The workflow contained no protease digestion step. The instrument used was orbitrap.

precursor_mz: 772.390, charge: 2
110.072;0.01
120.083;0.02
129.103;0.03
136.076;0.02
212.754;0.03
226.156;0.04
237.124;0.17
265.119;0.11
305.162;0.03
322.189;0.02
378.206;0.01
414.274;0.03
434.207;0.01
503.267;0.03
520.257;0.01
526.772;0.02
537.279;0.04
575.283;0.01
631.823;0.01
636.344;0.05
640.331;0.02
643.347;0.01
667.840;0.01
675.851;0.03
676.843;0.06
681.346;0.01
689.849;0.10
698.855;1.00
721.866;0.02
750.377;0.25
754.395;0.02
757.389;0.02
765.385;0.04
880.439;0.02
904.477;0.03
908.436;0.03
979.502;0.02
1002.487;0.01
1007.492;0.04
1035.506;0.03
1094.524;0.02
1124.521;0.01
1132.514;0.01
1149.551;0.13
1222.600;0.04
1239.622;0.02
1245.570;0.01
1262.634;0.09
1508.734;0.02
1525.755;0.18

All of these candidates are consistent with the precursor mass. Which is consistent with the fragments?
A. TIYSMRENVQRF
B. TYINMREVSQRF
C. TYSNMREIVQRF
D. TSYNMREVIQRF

B - TYINMREVSQRF. The counts of b and y ions that match are 6 for A, 14 for B, 7 for C and 5 for D.

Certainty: 0.99
Peak identities: 120.083 Imm-F; 136.076 Imm-Y; 237.124 a2; 265.119 b2; 305.162 y2-NH3; 322.189 y2; 378.206 b3; 520.257 y4-NH3; 526.772 y8²⁺; 537.279 y4; 575.283 y9-NH3²⁺; 631.823 y10-NH3²⁺; 636.344 y5; 640.331 y10²⁺; 681.346 b11-NH3²⁺; 689.849 b11²⁺; 721.866 y11²⁺; 765.385 y6; 880.439 a7; 904.477 y7-NH3; 908.436 b7; 979.502 a8; 1007.492 b8; 1035.506 y8-NH3; 1094.524 b9; 1149.551 y9-NH3; 1222.600 b10; 1262.634 y10-NH3